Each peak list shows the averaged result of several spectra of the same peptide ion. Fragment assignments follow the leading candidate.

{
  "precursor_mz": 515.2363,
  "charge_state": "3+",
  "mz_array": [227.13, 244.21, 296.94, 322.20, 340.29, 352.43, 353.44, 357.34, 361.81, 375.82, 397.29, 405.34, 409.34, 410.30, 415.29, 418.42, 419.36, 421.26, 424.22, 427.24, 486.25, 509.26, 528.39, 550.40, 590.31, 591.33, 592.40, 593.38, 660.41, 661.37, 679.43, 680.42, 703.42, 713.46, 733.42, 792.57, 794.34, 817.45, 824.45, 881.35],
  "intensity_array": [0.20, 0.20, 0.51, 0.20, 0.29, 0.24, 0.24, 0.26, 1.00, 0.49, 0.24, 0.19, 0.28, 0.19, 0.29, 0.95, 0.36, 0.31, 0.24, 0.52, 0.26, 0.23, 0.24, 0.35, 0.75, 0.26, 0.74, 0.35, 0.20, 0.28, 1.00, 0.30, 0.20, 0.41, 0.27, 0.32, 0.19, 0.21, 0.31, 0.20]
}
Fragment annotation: 322.20 y2 | 421.26 y3 | 550.40 y4 | 679.43 y5 | 340.29 y5^2+ | 794.34 y6 | 881.35 y7 | 415.29 b4 | 375.82 b7^2+ | 661.37 y5-H2O | 397.29 b4-H2O | 509.26 precursor-H2O^3+ | 680.42 y5 M+1
Sequence: VDLSTFSDEEVM[+15.9949]R
Est. probability: 99%
Competing matches: none
Chemical formula: C64H102N16O26S | Explained intensity: 31% | Backbone bonds with an ion: 7 of 12 | Source protein: DNA-directed RNA polymerase subunit beta (rpoB, P0A8V2) | Residues: 1159-1171 | Protein's organism: Escherichia coli

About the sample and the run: The sample comes from Escherichia coli. These are HCD spectra. Fragments were measured at unit resolution, so match them within 0.5 m/z.